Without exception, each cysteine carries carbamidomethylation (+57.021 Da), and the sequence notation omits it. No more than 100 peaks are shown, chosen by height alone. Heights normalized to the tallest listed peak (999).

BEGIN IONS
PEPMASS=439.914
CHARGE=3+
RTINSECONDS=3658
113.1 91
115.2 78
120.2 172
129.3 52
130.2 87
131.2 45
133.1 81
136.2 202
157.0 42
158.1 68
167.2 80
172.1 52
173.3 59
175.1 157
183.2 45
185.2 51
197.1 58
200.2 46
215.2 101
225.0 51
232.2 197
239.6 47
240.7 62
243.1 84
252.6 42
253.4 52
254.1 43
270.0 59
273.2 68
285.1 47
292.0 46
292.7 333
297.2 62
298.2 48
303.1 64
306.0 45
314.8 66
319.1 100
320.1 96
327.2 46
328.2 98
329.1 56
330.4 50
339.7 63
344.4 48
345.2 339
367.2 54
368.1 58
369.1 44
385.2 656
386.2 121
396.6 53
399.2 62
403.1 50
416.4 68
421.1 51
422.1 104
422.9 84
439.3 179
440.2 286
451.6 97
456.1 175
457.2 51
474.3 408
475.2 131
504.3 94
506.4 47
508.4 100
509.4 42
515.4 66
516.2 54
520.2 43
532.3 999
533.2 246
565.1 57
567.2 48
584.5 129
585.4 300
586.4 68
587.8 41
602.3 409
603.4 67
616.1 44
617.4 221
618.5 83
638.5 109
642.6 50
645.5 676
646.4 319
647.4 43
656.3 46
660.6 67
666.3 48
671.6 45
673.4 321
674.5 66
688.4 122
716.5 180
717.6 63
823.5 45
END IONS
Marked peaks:
| m/z | ion |
|---|---|
| 175.1 | y1 |
| 232.2 | y2 |
| 345.2 | y3 |
| 474.3 | y4 |
| 602.3 | y5 |
| 673.4 | y6 |
| 385.2 | b3 |
| 532.3 | b4 |
| 645.5 | b5 |
| 716.5 | b6 |
| 215.2 | y2-NH3 |
| 292.7 | y5-H2O(2+) |
| 367.2 | b3-H2O |
| 504.3 | a4 |
| 328.2 | y3-NH3 or y6-H2O(2+) |
| 120.2 | Imm-F |
| 386.2 | b3+i |
| 475.2 | y4+i |
| 533.2 | b4+i |
| 603.4 | y5+i |
| 646.4 | b5+i |
| 674.5 | y6+i |
| 717.6 | b6+i |
Top candidate: RLDFLAQELGR (99%)
PTMs: none; Theoretical neutral mass: 1316.7201 Da; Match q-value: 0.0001; Precursor neutral mass: 1316.720 Da; Residues the ladder does not order: R1-D3

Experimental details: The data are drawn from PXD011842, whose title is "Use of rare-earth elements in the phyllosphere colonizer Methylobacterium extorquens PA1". Species: Methylorubrum extorquens PA1. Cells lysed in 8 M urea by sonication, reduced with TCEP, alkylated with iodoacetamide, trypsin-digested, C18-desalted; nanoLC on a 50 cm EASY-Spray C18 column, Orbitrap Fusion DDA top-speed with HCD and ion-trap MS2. Sample conditions: strain: PA1; material: bacterial cells; setting: in planta (Arabidopsis thaliana phyllosphere). Protein cleavage by trypsin. Instrument = Orbitrap Fusion; fragmentation = HCD. Fragments were measured at unit resolution, so match them within 0.5 m/z.